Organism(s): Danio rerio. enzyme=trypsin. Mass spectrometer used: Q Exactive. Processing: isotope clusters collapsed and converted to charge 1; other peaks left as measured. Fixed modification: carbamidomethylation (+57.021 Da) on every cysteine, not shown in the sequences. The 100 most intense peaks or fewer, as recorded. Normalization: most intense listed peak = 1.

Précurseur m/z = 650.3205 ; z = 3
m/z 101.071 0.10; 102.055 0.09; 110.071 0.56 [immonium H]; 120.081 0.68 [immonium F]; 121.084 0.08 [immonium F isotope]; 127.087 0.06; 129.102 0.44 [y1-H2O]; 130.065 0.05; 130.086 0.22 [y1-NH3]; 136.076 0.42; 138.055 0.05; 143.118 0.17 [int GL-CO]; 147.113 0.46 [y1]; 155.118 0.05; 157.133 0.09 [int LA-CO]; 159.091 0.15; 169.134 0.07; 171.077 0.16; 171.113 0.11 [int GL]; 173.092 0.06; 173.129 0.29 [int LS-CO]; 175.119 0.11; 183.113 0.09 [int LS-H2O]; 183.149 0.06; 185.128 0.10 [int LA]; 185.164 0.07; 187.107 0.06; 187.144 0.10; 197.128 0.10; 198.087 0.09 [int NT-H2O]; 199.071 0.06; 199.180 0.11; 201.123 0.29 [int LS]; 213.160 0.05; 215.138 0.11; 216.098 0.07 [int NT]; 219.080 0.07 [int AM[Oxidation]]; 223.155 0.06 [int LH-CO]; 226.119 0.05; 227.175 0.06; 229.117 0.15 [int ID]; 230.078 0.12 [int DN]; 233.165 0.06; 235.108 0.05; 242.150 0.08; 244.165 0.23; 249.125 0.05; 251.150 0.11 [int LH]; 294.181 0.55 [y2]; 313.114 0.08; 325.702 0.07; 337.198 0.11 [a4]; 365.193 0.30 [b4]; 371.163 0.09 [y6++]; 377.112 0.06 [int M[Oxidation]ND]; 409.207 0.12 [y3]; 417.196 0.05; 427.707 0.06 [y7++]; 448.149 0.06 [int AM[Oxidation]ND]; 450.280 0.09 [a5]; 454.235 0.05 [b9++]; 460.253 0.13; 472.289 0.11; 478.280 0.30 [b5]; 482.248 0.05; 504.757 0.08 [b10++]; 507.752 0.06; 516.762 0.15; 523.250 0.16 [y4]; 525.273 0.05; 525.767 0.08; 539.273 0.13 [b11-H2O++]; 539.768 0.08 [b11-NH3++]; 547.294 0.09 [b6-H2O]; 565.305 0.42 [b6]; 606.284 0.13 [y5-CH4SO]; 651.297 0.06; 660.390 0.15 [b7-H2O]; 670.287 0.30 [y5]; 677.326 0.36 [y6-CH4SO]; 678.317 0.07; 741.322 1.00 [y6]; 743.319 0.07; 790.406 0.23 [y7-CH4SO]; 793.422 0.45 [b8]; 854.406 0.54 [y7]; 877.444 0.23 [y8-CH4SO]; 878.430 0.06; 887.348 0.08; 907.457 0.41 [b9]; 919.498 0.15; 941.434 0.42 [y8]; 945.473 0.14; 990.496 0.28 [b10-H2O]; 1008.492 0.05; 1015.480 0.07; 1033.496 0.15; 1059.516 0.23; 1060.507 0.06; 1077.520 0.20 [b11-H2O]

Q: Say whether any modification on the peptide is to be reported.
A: Yes. What should be reported: oxidation on M14.

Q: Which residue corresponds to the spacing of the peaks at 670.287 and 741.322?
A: The distance between the peaks is 71.035, which fits the residue mass of alanine (A), 71.037.

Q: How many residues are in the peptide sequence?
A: 18 amino acid residues.

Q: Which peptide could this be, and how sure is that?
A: GGLHLSIDNTSLAM[Oxidation]NDFK
Estimated confidence: high